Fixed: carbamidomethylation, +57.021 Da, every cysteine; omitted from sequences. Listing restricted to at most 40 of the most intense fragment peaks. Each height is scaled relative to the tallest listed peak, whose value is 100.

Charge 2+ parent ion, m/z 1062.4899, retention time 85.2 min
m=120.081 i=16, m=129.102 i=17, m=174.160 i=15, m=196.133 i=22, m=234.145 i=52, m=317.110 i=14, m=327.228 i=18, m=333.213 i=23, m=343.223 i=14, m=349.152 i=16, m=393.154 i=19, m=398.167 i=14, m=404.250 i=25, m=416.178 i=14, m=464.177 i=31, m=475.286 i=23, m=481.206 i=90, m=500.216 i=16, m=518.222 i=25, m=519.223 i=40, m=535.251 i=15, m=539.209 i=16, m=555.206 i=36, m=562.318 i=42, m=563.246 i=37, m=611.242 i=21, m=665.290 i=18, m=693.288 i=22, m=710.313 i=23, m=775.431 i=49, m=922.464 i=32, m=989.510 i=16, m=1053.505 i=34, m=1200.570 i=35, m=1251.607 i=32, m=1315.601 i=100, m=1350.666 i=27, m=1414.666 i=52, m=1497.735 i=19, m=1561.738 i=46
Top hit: VDSNFFVDFMM[Oxidation]GGVSAAVSK - 98%
Chemical formula: C94H142N22O30S2 | Calculated mass: 2122.9704 Da | Matched intensity: 70% | Backbone bonds with an ion: 13 of 19 | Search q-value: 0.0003 | Protein's organism: Candida albicans | Order not fixed by the main ion series: V1-N4, G12-V14, S19-K20
Peaks accounted for:
m=120.081 i=16 (immonium F), m=129.102 i=17 (y1-H2O), m=174.160 i=15 (none), m=196.133 i=22 (none), m=234.145 i=52 (y2), m=317.110 i=14 (int(DSN)), m=327.228 i=18 (none), m=333.213 i=23 (y3), m=343.223 i=14 (none), m=349.152 i=16 (int(SNF)), m=393.154 i=19 (none), m=398.167 i=14 (b4-H2O), m=404.250 i=25 (y4), m=416.178 i=14 (b4), m=464.177 i=31 (int(DSNF)), m=475.286 i=23 (y5), m=481.206 i=90 (none), m=500.216 i=16 (none), m=518.222 i=25 (none), m=519.223 i=40 (none), m=535.251 i=15 (a5), m=539.209 i=16 (none), m=555.206 i=36 (none), m=562.318 i=42 (y6), m=563.246 i=37 (b5), m=611.242 i=21 (none), m=665.290 i=18 (none), m=693.288 i=22 (b6-NH3), m=710.313 i=23 (b6), m=775.431 i=49 (y9), m=922.464 i=32 (y10), m=989.510 i=16 (y11-CH4SO), m=1053.505 i=34 (y11), m=1200.570 i=35 (y12), m=1251.607 i=32 (y13-CH4SO), m=1315.601 i=100 (y13), m=1350.666 i=27 (y14-CH4SO), m=1414.666 i=52 (y14), m=1497.735 i=19 (y15-CH4SO), m=1561.738 i=46 (y15)

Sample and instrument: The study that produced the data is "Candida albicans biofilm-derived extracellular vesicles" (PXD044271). Species sampled: Candida albicans. The protease here was trypsin. MS/MS acquired on Q Exactive HF.